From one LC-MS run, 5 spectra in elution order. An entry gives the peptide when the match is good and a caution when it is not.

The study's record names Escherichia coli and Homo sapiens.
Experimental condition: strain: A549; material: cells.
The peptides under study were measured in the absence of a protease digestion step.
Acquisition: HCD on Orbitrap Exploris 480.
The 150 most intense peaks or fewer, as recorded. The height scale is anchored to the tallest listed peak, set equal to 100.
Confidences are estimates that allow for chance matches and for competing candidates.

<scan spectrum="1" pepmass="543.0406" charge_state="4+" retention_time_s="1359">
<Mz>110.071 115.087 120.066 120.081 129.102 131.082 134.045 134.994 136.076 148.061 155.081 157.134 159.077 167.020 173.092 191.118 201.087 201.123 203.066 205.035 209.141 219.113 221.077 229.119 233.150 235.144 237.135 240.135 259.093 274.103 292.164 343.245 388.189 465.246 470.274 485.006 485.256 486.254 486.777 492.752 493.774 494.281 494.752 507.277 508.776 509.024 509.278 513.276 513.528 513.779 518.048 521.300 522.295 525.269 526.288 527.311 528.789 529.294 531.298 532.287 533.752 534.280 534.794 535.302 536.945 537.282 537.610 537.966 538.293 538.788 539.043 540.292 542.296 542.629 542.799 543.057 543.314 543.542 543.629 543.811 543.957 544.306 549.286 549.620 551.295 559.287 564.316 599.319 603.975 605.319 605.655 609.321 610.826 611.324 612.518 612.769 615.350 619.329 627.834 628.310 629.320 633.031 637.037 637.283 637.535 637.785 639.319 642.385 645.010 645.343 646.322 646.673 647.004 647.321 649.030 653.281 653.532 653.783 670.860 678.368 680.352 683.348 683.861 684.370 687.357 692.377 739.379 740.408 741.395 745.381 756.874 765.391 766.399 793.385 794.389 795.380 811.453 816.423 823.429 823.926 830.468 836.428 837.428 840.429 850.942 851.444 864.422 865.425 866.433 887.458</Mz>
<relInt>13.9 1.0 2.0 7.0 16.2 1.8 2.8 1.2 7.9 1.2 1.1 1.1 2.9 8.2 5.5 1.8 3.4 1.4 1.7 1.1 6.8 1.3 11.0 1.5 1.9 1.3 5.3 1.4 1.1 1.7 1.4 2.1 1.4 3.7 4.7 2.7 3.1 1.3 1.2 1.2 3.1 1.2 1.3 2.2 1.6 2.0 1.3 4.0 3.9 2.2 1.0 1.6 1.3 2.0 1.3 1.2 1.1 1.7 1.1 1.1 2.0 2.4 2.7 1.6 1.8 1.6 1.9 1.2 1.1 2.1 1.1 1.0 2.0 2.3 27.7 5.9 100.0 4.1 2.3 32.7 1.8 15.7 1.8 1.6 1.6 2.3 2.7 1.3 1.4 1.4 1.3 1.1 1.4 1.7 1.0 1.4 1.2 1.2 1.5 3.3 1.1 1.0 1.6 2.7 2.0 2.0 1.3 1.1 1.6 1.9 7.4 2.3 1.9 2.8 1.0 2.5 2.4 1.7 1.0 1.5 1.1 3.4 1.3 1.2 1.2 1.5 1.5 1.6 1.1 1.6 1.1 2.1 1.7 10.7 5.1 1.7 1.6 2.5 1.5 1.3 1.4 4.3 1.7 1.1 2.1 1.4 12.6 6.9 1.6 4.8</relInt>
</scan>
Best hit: HVVEVQEKSSGRTAHYKLT
Certainty: very likely
Modified residues: none; Chemical formula: C94H153N29O30; Calculated monoisotopic mass: 2168.1338 Da; Cleavages seen: 9 of 18; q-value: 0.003; Protein: F-actin-capping protein subunit beta (CAPZB, P47756); Measured neutral mass: 2168.133 Da
Annotated peaks:
y1	120.07
y2	233.15
y11 2+	610.83
y17 3+	645.01
y18 4+	508.78
b2	237.14
b4	465.25
b5	564.32
b6	692.38
b15 2+	823.43
b15 3+	549.29
y4-NH3	507.28
y7-NH3	816.42
a2	209.14
precursor-NH3 4+	538.79
Imm-H	110.07
Imm-Y	136.08
y18 4+ M+1	509.02
y18 4+ M+2	509.28
precursor-NH3 4+ M+1	539.04
b15 3+ M+1	549.62
y11 2+ M+1	611.32
y17 3+ M+1	645.34
b15 2+ M+1	823.93

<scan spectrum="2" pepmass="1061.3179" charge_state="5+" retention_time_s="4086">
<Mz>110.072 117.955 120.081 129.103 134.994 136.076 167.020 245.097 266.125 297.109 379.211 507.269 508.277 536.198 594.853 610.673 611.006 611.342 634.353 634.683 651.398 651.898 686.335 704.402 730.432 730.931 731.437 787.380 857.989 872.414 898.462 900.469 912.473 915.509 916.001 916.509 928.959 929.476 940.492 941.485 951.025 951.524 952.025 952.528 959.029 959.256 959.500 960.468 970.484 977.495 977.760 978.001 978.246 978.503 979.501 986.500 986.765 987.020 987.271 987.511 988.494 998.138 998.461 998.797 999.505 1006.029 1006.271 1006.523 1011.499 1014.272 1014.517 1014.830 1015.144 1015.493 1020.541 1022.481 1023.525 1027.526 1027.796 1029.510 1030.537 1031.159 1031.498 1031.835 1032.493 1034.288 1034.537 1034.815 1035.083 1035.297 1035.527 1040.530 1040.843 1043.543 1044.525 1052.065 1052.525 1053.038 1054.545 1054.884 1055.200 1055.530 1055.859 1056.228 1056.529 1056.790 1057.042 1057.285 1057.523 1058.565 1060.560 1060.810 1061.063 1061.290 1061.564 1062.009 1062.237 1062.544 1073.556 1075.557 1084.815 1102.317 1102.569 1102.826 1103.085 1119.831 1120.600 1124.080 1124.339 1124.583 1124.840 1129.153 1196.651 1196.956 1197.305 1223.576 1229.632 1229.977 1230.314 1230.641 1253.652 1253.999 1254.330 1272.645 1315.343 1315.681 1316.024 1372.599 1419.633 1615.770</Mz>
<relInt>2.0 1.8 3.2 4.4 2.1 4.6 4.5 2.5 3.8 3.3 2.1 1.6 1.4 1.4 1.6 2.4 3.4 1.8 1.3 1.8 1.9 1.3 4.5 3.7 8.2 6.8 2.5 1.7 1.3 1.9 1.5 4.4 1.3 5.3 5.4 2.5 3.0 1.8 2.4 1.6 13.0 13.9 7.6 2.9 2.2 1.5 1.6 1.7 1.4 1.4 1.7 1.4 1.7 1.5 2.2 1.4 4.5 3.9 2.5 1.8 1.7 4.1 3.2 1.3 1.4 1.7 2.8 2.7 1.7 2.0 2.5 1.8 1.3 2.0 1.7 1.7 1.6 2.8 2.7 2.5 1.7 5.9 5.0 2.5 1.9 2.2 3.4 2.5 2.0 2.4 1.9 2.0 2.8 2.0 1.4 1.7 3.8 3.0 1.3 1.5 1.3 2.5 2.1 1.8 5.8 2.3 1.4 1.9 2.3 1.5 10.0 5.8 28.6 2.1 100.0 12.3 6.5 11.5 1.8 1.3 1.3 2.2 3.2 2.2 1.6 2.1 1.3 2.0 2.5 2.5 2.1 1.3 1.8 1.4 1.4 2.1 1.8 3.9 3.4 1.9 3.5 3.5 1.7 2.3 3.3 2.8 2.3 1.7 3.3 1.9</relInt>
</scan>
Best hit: no confident match
Measured neutral mass: 5301.553 Da

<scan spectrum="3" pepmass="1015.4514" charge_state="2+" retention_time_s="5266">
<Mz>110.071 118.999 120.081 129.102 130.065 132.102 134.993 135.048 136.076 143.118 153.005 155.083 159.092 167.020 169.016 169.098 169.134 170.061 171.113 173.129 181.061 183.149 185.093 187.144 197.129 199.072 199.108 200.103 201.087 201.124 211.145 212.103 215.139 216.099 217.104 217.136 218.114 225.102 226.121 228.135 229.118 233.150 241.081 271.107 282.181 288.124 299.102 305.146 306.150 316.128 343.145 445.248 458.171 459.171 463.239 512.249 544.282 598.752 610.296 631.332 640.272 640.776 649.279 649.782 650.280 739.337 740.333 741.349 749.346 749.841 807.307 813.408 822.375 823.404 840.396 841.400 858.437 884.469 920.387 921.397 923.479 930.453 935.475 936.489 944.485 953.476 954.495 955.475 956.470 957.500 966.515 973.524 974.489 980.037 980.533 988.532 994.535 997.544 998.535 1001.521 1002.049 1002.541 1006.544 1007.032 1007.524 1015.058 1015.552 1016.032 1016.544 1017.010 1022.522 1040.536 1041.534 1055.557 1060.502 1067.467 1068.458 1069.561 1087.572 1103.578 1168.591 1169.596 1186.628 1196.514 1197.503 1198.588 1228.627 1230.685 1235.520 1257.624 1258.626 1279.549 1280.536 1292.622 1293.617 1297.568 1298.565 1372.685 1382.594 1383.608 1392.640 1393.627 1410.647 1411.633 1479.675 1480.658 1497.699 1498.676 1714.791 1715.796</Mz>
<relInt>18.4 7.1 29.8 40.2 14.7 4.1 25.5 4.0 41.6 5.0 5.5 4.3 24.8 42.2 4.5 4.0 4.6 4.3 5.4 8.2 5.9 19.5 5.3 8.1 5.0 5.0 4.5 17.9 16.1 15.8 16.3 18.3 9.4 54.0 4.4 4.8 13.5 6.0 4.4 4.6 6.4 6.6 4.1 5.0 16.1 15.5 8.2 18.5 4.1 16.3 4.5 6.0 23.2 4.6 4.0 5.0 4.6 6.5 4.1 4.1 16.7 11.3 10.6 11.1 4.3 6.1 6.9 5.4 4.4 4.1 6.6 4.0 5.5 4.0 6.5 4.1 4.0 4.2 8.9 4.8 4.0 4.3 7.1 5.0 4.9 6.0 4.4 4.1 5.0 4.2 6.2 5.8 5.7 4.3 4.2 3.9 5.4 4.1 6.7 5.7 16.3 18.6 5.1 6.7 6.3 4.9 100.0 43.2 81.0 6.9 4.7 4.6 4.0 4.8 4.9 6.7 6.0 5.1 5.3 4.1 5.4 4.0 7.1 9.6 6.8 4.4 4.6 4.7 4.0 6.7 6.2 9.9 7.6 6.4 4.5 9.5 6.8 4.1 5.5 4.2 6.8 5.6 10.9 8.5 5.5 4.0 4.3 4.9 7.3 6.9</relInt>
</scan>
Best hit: WEPNMDPDHLFETISQA
Certainty: likely
Measured neutral mass: 2028.888 Da
Annotated peaks:
y2	218.11
y3	305.15
y11	1257.62
y15	1714.79
b2	316.13
b10	1235.52
b11	1382.59
y2-H2O	200.10
y2-NH3	201.09
y3-NH3	288.12
Imm-H	110.07
Imm-F	120.08
Imm-W	159.09
y3 M+1	306.15
y11 M+1	1258.63
b11 M+1	1383.61
y15 M+1	1715.80

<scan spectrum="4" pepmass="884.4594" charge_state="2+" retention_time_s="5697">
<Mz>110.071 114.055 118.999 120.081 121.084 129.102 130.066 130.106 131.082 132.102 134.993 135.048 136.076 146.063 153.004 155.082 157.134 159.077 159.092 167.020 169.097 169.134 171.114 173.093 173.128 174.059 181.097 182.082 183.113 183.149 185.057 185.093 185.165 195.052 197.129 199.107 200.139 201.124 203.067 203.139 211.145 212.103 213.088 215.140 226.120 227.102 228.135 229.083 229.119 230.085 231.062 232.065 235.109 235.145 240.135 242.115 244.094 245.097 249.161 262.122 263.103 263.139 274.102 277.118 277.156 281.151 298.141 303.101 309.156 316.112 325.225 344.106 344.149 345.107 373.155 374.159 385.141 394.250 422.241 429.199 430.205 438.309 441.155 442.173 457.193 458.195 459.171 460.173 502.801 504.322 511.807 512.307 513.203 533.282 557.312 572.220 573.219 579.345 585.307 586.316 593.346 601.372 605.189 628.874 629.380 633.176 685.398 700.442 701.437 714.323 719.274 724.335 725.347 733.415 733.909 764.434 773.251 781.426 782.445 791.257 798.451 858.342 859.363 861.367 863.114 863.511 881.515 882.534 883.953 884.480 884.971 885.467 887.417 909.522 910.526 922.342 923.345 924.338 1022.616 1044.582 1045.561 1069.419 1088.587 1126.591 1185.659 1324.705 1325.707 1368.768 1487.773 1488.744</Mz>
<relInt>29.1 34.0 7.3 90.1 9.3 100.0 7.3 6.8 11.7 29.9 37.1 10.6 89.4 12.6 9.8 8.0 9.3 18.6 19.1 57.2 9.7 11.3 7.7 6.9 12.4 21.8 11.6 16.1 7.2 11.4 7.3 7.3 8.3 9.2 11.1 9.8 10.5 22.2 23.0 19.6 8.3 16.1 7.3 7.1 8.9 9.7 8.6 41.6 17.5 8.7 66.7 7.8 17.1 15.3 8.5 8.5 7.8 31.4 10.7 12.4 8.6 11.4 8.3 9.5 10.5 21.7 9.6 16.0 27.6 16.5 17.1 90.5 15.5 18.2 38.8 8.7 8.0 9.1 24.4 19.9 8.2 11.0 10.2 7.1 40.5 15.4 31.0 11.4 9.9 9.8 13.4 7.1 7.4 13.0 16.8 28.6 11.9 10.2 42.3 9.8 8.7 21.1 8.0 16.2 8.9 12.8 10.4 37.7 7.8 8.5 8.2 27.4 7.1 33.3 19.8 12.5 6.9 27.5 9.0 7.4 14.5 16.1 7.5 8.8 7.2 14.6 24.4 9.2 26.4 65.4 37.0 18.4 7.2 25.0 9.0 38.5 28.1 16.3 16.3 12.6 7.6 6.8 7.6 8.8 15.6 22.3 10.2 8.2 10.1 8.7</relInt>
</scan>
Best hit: [Acetyl]-MEPPNLYPVKLYVY
Certainty: very likely
Modified residues: acetylation on the N-terminus; Chemical formula: C86H126N16O22S; Calculated monoisotopic mass: 1766.8953 Da; Cleavages seen: 10 of 13; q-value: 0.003; Protein: Desumoylating isopeptidase 1 (DESI1, Q6ICB0); Measured neutral mass: 1766.904 Da
Annotated peaks:
y1	182.08
y2	281.15
y5	685.40
y7	881.52
y8	1044.58
y9 2+	579.35
y11	1368.77
y12 2+	733.42
b1	174.06
b2	303.10
b6	724.34
b7	887.42
b11	1324.71
b12	1487.77
y2-H2O	263.14
a1	146.06
Imm-Y	136.08
b11 M+1	1325.71

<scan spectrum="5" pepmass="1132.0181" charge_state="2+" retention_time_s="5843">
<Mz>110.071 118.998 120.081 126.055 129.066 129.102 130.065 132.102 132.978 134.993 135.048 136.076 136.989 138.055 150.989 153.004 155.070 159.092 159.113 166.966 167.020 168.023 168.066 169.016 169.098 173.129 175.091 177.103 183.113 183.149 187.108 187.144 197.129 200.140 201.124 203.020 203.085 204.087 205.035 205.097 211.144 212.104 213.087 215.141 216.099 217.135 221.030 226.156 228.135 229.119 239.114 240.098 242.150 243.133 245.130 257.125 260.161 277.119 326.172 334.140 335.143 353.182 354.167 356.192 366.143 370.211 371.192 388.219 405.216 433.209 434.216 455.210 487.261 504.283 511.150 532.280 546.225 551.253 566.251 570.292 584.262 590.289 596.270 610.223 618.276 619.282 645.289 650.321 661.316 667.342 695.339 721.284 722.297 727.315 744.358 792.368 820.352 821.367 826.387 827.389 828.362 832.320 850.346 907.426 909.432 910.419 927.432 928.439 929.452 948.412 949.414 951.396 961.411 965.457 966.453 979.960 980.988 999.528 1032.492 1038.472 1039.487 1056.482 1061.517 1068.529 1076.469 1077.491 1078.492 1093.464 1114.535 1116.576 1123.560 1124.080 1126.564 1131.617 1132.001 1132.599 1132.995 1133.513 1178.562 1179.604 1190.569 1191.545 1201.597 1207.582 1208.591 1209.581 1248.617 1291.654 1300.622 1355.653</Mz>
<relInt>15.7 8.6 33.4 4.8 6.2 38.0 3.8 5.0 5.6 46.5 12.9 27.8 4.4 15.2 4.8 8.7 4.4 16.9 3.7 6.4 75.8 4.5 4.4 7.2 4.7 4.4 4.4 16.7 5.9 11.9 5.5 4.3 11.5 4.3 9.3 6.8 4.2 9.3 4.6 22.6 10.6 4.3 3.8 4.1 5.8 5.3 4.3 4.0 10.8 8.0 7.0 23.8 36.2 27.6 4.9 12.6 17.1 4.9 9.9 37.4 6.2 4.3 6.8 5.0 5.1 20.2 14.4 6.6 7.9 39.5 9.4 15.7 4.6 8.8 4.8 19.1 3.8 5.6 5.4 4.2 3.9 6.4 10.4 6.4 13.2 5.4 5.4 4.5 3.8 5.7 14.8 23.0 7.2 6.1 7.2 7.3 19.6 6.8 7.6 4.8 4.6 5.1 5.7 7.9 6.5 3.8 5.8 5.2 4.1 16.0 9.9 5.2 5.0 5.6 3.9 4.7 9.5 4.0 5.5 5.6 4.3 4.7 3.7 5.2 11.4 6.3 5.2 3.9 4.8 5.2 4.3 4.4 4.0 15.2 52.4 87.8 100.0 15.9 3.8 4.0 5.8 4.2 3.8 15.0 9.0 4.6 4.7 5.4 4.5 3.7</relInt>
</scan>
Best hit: GFEVVYMTEPIDEYCVQQL
Certainty: near certain
Modified residues: none; Chemical formula: C102H151N21O33S2; Calculated monoisotopic mass: 2262.0225 Da; Cleavages seen: 12 of 18; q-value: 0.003; Measured neutral mass: 2262.022 Da
Annotated peaks:
y1	132.10
y2	260.16
y3	388.22
y5	590.29
y10	1207.58
b2	205.10
b3	334.14
b4	433.21
b5	532.28
b6	695.34
b7	826.39
b8	927.43
b9	1056.48
y2-H2O	242.15
y2-NH3	243.13
y3-H2O	370.21
y3-NH3	371.19
b8-H2O	909.43
b9-H2O	1038.47
b11-H2O	1248.62
a2	177.10
a4	405.22
a5	504.28
a6	667.34
int. PID	326.17
int. VQQ	356.19
int. DEYC	511.15
int. PIDEY	618.28
int. PIDEYC	721.28
Imm-F	120.08
Imm-Y	136.08
b3 M+1	335.14
b4 M+1	434.22
int. PIDEY M+1	619.28
b7 M+1	827.39
b8 M+1	928.44
y10 M+1	1208.59